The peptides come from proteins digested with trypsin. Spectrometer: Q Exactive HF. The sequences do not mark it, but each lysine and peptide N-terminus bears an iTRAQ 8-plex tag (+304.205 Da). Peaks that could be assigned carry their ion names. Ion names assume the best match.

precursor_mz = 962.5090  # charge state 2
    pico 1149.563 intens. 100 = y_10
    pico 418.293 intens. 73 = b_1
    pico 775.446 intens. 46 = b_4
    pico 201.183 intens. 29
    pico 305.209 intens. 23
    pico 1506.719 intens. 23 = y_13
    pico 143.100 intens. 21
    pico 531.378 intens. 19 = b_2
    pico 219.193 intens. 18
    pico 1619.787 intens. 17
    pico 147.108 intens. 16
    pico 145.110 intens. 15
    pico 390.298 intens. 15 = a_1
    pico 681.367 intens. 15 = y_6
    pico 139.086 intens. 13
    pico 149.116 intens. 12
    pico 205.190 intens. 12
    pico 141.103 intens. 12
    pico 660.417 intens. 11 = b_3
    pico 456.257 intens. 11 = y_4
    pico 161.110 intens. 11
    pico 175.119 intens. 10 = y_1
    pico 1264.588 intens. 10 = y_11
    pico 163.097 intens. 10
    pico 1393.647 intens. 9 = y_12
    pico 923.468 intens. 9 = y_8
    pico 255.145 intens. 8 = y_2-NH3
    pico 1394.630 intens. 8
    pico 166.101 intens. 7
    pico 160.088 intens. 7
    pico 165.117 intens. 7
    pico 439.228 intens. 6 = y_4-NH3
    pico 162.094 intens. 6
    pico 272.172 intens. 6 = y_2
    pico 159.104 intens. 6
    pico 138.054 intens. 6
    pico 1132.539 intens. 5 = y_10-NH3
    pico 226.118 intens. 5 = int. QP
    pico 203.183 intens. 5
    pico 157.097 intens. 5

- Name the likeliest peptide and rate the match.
  1. ILEDPENQPQPSPR [99%]

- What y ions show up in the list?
  y1, y2, y4, y6, y8, y10, y11, y12 and y13.

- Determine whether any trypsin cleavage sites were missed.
  Zero.

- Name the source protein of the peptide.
  Methanethiol oxidase (A0A3Q1FC60), residues 390 to 403; number of other genes with the same peptide: 1.